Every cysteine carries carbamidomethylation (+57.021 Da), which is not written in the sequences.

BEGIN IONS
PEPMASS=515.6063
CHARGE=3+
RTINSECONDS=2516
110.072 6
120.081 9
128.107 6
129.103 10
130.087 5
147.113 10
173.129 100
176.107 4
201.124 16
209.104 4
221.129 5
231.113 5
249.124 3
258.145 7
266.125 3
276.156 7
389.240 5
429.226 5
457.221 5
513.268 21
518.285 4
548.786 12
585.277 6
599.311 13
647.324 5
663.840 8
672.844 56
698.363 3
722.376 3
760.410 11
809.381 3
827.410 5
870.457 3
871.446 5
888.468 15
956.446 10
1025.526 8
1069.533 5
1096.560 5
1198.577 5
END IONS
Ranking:
  TVFTAHQLEELEK [0.99]
Modifications: none
Monoisotopic mass: 1543.7882 Da
Mass error: +5.7 ppm
Source protein: Visual system homeobox 1 (VSX1, Q9NZR4)
Species: Homo sapiens
Stretches of unproven order: none
Fragment assignments: imm H at 110.072; imm F at 120.081; y1-H2O at 129.103; y1-NH3 at 130.087; y1 at 147.113; a2 at 173.129; b2 at 201.124; int AH at 209.104; int FT-CO at 221.129; int FT-H2O at 231.113; int FT at 249.124; y2-H2O at 258.145; int HQ at 266.125; y2 at 276.156; y3 at 389.240; int FTAH at 457.221; y8 2+ at 513.268; y4 at 518.285; y9 2+ at 548.786; y10 2+ at 599.311; y5 at 647.324; y11-H2O 2+ at 663.840; y11 2+ at 672.844; y12 2+ at 722.376; y6 at 760.410; y7-H2O at 870.457; y7-NH3 at 871.446; y7 at 888.468; y8 at 1025.526; y9 at 1096.560

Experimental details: Sampled organism(s): Homo sapiens. Enzyme used for proteolysis: trypsin. How were the ions fragmented? By HCD.